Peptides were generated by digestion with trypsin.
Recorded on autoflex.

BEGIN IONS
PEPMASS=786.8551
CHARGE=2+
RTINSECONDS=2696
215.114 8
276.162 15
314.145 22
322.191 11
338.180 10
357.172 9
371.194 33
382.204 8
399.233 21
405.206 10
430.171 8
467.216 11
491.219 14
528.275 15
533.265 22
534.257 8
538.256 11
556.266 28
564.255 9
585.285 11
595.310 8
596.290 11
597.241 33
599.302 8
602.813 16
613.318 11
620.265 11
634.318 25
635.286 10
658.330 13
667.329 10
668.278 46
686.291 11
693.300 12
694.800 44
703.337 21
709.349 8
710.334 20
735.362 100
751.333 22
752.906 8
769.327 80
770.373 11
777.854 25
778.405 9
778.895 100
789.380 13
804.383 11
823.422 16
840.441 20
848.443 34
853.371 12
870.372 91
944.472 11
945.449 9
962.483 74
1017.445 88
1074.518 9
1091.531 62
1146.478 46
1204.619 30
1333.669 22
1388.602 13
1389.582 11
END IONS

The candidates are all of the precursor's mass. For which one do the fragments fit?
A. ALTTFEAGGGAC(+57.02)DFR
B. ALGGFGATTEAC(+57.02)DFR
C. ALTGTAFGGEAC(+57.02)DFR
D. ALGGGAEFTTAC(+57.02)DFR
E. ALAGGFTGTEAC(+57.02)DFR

Option D, ALGGGAEFTTAC(+57.02)DFR.

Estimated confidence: 0.99
Annotation: {"322.191": "y2", "338.180": "b5-H2O", "528.275": "a7", "538.256": "b7-H2O", "556.266": "b7", "597.241": "y4", "668.278": "y5", "686.291": "y13-NH3++", "694.800": "y13++", "703.337": "b8", "751.333": "y14++", "769.327": "y6", "777.854": "precursor-H2O++", "804.383": "b9", "870.372": "y7", "1017.445": "y8", "1146.478": "y9", "1388.602": "y13"}